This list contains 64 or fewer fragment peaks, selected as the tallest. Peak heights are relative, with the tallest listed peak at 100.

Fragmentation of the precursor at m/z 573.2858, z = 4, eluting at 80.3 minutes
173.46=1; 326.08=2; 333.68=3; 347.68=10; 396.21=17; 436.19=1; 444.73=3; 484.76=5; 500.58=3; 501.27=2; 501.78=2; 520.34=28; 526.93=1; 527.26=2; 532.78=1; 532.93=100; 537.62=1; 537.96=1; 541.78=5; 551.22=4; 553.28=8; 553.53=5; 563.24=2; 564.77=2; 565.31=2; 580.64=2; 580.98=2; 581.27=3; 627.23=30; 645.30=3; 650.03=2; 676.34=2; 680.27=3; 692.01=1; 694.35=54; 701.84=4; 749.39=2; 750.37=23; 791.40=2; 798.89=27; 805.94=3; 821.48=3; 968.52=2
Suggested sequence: LSHNLEPPLDRPAGLEDC(cam)TR [fairly confident]
Formula: C96H156N30O33S | Calculated monoisotopic mass: 2289.1172 Da | Matched intensity: 71% | Backbone bonds with an ion: 9 of 19 | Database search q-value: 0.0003 | Organism: Mus musculus | Residues whose order the peaks leave open: L1-L5, D10-G14, C18-R20
Labelled peaks:
173.46=1 [none]; 326.08=2 [none]; 333.68=3 [none]; 347.68=10 [b6 2+]; 396.21=17 [b7 2+]; 436.19=1 [y3]; 444.73=3 [b8 2+]; 484.76=5 [none]; 500.58=3 [y13 3+]; 501.27=2 [none]; 501.78=2 [none]; 520.34=28 [none]; 526.93=1 [none]; 527.26=2 [none]; 532.78=1 [none]; 532.93=100 [y14 3+]; 537.62=1 [b15 3+]; 537.96=1 [b15 3+ iso1]; 541.78=5 [none]; 551.22=4 [y4]; 553.28=8 [none]; 553.53=5 [none]; 563.24=2 [none]; 564.77=2 [none]; 565.31=2 [b5]; 580.64=2 [b16 3+]; 580.98=2 [b16 3+ iso1]; 581.27=3 [none]; 627.23=30 [none]; 645.30=3 [y11 2+]; 650.03=2 [none]; 676.34=2 [b6-H2O]; 680.27=3 [y5]; 692.01=1 [none]; 694.35=54 [b6]; 701.84=4 [y12 2+]; 749.39=2 [b14 2+]; 750.37=23 [y13 2+]; 791.40=2 [b7]; 798.89=27 [y14 2+]; 805.94=3 [b15 2+]; 821.48=3 [none]; 968.52=2 [none]

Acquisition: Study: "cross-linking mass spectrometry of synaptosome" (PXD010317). This sample is of Mus musculus origin. Sample details: run type: fraction series; strain: C57BL/6; material: hippocampus; extract: synaptosome fraction; treatment: DSSO cross-linking; fraction: SCX fraction 18. Digestion was done with trypsin. Instrument used: LTQ Orbitrap Elite. Fragmentation used: CID.